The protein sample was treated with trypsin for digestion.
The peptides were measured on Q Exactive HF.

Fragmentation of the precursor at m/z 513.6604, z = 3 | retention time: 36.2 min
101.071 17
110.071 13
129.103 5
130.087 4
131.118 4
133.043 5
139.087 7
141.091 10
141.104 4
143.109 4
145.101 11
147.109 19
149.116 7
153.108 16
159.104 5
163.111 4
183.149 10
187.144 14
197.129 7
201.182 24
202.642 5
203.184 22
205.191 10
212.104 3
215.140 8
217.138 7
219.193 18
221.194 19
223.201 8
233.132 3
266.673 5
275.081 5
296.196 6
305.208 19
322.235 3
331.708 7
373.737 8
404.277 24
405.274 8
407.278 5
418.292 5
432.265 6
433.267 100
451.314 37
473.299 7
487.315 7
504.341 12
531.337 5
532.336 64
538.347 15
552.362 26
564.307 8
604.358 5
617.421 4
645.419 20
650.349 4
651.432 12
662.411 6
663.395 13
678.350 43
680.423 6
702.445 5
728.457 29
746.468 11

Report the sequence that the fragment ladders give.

Precursor m/z 513.6604, charge 3+, neutral mass 1537.959 Da.

y ladder, read from the C-terminal end, beginning with water plus a proton (19.018):
y1 451.314: +432.296 = K(+304.21)
y2 552.362: +101.048 = T
y3 680.423: +128.061 = Q
Step from the final y ion to the whole peptide (MH+): 858.54 = a gap of unknown composition

The b-ion series, read from the N-terminus, with a start of 1.007 (one proton):
b1 433.267: +432.260 = Q with the terminal +304.21
b2 532.336: +99.069 = V
b3 645.419: +113.083 = L/I
b4 746.468: +101.049 = T

From b 746.468, y 680.423 and the neutral mass: 113.08 = L/I

Match = (itraq8)-QVLTLQTK(itraq8), mass (calc.) = 1537.965 Da. The masses do not tell L from I, so that choice is not read from the ladders.

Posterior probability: 0.99
Annotation: 101.071 immonium Q, 305.208 cleaved tag, 331.708 y3-H2O(2+), 405.274 a1, 433.267 b1, 451.314 y1, 504.341 a2, 532.336 b2, 552.362 y2, 617.421 a3, 645.419 b3, 662.411 y3-H2O, 663.395 y3-NH3, 680.423 y3, 728.457 b4-H2O, 746.468 b4